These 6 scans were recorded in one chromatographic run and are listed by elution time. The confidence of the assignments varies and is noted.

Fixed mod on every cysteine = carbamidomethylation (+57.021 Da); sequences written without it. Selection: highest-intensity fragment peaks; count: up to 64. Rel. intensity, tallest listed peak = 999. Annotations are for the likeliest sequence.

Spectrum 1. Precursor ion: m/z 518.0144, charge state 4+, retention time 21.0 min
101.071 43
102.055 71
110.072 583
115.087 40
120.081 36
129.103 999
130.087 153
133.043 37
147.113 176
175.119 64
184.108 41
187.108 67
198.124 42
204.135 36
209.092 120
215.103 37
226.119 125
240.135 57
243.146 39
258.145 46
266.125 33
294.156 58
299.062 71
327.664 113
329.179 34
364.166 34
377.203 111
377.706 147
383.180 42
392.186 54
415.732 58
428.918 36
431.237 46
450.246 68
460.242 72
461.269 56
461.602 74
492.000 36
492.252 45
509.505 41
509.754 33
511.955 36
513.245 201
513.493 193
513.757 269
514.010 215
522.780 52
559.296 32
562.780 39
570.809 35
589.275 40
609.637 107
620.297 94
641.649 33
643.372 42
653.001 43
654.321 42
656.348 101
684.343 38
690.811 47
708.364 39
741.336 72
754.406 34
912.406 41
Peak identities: 102.055 [imm E]; 110.072 [imm H]; 129.103 [y1-H2O]; 130.087 [y1-NH3]; 147.113 [y1]; 187.108 [int DV-CO]; 215.103 [int DV]; 226.119 [b2-NH3]; 243.146 [b2]; 258.145 [y2-H2O]; 327.664 [y6++]; 383.180 [y7-H2O++]; 392.186 [y7++]; 415.732 [b7++]; 460.242 [y4]; 513.245 [y9++]; 513.757 [precursor-NH3++++]; 514.010 [precursor-NH3++++ isotope]; 522.780 [b9++]; 562.780 [y10++]; 570.809 [b10-NH3++]; 609.637 [y16+++]; 620.297 [y11++]; 641.649 [b17+++]; 654.321 [y6]; 684.343 [y12++]; 708.364 [b12++]; 912.406 [y8]
Best candidate: NKKEMAKDVIEEHGPSEK, 99%
Calculated monoisotopic mass: 2068.0259 Da
Explained intensity: 65%
Protein match: RNA-binding protein FXR1 (FXR1, P51114)
Neutral mass: 2068.028 Da

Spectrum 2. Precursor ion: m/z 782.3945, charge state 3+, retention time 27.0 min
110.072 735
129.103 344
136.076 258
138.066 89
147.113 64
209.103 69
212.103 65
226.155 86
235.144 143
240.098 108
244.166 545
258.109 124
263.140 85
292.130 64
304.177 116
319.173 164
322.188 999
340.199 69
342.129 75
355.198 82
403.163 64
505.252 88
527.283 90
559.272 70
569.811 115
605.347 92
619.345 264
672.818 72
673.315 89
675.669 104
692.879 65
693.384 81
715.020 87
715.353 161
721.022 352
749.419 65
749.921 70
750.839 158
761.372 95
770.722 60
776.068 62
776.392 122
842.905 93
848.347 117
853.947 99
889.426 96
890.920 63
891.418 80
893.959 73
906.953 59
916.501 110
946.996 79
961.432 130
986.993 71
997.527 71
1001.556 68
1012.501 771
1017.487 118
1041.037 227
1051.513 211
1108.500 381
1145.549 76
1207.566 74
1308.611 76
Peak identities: 110.072 [imm H]; 129.103 [y1-H2O]; 147.113 [y1]; 209.103 [int AH]; 212.103 [int PN]; 226.155 [y2-H2O]; 244.166 [y2]; 304.177 [b3-H2O]; 322.188 [b3]; 340.199 [int PNK]; 355.198 [y3-H2O]; 403.163 [int LCE]; 559.272 [y5]; 569.811 [b10++]; 619.345 [b11++]; 672.818 [y11++]; 673.315 [y11++ isotope]; 692.879 [b12++]; 693.384 [b12++ isotope]; 721.022 [y18+++]; 749.419 [b13++]; 749.921 [b13++ isotope]; 776.392 [precursor-H2O+++]; 842.905 [y14++]; 848.347 [y7]; 893.959 [b15++]; 906.953 [y15++]; 961.432 [y8]; 986.993 [b17++]; 1001.556 [b9]; 1012.501 [y17++]; 1051.513 [b18++]; 1108.500 [y9]; 1207.566 [y10]
Best candidate: LAHPNKPKDHVFLCEGEEPK, 99%
Calculated monoisotopic mass: 2344.1634 Da
Explained intensity: 68%
Protein match: Jupiter microtubule associated homolog 2 (JPT2, Q9H910)
Neutral mass: 2344.162 Da

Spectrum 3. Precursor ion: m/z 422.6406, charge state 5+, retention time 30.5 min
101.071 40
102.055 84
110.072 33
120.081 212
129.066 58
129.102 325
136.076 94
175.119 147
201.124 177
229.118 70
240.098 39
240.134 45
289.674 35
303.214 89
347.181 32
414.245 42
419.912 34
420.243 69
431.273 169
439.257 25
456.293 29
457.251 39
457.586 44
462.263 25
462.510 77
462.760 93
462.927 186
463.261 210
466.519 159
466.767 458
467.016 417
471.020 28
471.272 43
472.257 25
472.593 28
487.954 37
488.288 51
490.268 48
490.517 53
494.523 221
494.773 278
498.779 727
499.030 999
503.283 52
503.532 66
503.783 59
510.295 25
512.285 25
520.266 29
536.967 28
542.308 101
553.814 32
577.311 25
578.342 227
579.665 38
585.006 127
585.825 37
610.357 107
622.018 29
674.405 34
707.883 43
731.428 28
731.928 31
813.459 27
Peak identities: 101.071 [imm Q]; 102.055 [imm E]; 120.081 [imm F]; 136.076 [imm Y]; 175.119 [y1]; 201.124 [a2]; 229.118 [b2]; 289.674 [y4++]; 303.214 [y2]; 414.245 [y3-NH3]; 431.273 [y3]; 462.263 [b11+++]; 487.954 [y11+++]; 488.288 [y11+++ isotope]; 542.308 [y12+++]; 553.814 [y8++]; 578.342 [y4]; 585.006 [y13+++]; 610.357 [y9++]; 674.405 [y10++]; 731.428 [y11++]; 731.928 [y11++ isotope]
Best candidate: VEQKYNKLRQPFFQKR, 99%
Calculated monoisotopic mass: 2108.1643 Da
Explained intensity: 27%
Neutral mass: 2108.167 Da

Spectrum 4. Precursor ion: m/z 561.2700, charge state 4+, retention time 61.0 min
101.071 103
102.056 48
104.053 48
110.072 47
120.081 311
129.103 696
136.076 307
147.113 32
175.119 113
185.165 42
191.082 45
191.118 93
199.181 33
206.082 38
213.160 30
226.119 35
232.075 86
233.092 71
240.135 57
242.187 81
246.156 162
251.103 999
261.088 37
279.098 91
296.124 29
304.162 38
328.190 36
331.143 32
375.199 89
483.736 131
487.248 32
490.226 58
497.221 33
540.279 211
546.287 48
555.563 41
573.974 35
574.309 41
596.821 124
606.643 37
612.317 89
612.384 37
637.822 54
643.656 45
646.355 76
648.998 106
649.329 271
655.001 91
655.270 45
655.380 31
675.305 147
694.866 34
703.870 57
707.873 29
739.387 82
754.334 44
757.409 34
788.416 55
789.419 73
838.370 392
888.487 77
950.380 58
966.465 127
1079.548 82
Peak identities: 101.071 [imm Q]; 102.056 [imm E]; 136.076 [imm Y]; 175.119 [y1]; 185.165 [int VI-CO]; 213.160 [int VI]; 242.187 [int LK]; 246.156 [y2]; 251.103 [a2]; 261.088 [b2-H2O]; 279.098 [b2]; 328.190 [int DVI]; 375.199 [y3]; 483.736 [y8++]; 490.226 [y4]; 540.279 [y9++]; 596.821 [y10++]; 646.355 [y11++]; 675.305 [y6]; 694.866 [y12-H2O++]; 703.870 [y12++]; 739.387 [y13++]; 838.370 [y7]; 966.465 [y8]; 1079.548 [y9]
Best candidate: DYQDN(+0.98)KADVILKYNADEAR, 45%; or DYQ(+0.98)DNKADVILKYNADEAR, 30%; or DYQDNKADVILKYNADEAR as its M+1 isotope, 25%
Neutral mass: 2241.051 Da

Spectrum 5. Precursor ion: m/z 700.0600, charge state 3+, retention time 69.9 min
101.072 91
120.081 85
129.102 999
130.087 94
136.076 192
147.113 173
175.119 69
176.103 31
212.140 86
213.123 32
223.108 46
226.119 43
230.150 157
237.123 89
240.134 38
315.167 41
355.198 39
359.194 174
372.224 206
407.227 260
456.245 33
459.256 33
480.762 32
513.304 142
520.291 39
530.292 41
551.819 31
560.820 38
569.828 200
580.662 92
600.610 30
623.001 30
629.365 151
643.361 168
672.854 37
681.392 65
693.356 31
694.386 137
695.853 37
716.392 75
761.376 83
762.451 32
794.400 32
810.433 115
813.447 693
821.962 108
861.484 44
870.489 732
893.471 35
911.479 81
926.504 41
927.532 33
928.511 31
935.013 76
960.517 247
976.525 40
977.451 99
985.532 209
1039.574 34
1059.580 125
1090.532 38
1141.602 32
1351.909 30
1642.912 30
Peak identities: 101.072 [imm Q]; 120.081 [imm F]; 129.102 [y1-H2O]; 130.087 [y1-NH3]; 147.113 [y1]; 212.140 [b2-H2O]; 213.123 [b2-NH3]; 226.119 [int PQ]; 230.150 [b2]; 355.198 [y3-NH3]; 359.194 [b3]; 372.224 [y3]; 407.227 [y8++]; 456.245 [b4]; 459.256 [y4]; 480.762 [y9++]; 520.291 [b10++]; 530.292 [y5]; 560.820 [b11-H2O++]; 569.828 [b11++]; 580.662 [y17+++]; 629.365 [y6]; 643.361 [b12++]; 694.386 [precursor-NH3+++]; 716.392 [y7]; 810.433 [b8]; 813.447 [y8]; 821.962 [y16++]; 861.484 [y17-H2O++]; 870.489 [y17++]; 893.471 [b9-H2O]; 911.479 [b9]; 926.504 [y18-NH3++]; 935.013 [y18++]; 960.517 [y9]; 976.525 [b19++]; 985.532 [y19++]; 1039.574 [b10]; 1059.580 [y10]; 1642.912 [y16]
Best candidate: KTEPPGSITKVFPSVASPQK, 99%
Calculated monoisotopic mass: 2097.1470 Da
Explained intensity: 82%
Protein match: Hemogen (HEMGN, Q9BXL5)
Neutral mass: 2097.158 Da

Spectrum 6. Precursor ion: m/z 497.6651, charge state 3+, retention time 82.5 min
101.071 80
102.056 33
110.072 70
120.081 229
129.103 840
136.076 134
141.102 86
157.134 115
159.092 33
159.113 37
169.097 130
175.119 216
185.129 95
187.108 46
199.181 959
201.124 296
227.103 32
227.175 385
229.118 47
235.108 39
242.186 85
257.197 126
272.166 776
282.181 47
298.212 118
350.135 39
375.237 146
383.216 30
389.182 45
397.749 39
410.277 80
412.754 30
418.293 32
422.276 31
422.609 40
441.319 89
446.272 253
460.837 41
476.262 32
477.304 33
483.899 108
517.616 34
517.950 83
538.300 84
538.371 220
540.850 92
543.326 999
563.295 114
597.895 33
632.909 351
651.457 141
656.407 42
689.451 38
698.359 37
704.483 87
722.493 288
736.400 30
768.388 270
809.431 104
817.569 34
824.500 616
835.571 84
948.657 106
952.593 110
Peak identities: 141.102 [int PA-CO]; 157.134 [int LA-CO]; 169.097 [int PA]; 175.119 [y1]; 185.129 [int LA]; 199.181 [a2]; 201.124 [int LS]; 227.175 [b2]; 242.186 [int LK]; 257.197 [int KK]; 272.166 [y5++]; 282.181 [int PAL]; 298.212 [b3]; 375.237 [y3]; 410.277 [int KPAL]; 412.754 [y8++]; 418.293 [b8++]; 422.276 [y12+++]; 422.609 [y12+++ isotope]; 441.319 [int ALKK]; 446.272 [y4]; 540.850 [y10++]; 543.326 [y5]; 632.909 [y12++]; 656.407 [y6]; 689.451 [y13++]; 817.569 [b8-H2O]; 824.500 [y8]; 835.571 [b8]; 948.657 [b9]; 952.593 [y9]
Best candidate: LLALKKPALPALSR, 99%
Calculated monoisotopic mass: 1489.9708 Da
Explained intensity: 65%
Protein match: Mitochondrial fission regulator 1-like (MTFR1L, Q9H019)
Neutral mass: 1489.973 Da

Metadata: Sample organism: Homo sapiens. Conditions of this sample: strain: K562; material: cytoplasmic fraction; extract: total protein; method: nanoLC-MS/MS Q Exactive Plus, data-dependent; fraction: unfractionated. Peptides were produced with trypsin as the protease. Fragmented using HCD.